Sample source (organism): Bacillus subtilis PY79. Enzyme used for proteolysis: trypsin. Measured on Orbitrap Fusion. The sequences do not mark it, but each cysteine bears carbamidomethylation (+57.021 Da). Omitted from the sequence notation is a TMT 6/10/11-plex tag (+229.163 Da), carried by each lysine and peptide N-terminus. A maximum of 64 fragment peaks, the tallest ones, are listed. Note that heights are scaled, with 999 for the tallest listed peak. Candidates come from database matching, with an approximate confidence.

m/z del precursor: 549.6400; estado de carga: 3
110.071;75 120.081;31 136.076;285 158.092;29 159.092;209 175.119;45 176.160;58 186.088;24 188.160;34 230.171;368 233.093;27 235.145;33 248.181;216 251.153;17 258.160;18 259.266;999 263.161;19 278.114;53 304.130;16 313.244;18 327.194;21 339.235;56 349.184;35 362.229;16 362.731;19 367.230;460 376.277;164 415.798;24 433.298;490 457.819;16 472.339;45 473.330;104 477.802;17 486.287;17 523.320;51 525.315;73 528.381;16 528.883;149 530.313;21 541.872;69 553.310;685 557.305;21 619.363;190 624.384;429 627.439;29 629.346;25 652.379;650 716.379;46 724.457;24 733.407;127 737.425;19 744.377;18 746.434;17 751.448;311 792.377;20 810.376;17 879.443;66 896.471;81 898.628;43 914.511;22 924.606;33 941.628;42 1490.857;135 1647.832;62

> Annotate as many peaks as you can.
{"376.277": "y1", "433.298": "y2", "619.363": "y4", "733.407": "y5", "896.471": "y6", "367.230": "b1", "553.310": "b2", "652.379": "b3", "751.448": "b4", "914.511": "b5", "530.313": "y3-H2O", "716.379": "y5-NH3", "879.443": "y6-NH3", "339.235": "a1", "525.315": "a2", "624.384": "a3", "158.092": "int(NA-CO)", "186.088": "int(NA)", "278.114": "int(YN)", "110.071": "imm(H)", "136.076": "imm(Y)", "159.092": "imm(W)", "230.171": "whole tag"}

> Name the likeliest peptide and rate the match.
#1 HWVVYNADGK, 0.99

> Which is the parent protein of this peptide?
Aldose 1-epimerase (galM, P39840), residues 267 to 276.

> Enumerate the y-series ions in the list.
y1, y2, y4, y5 and y6.

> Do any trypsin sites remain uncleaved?
The peptide contains none.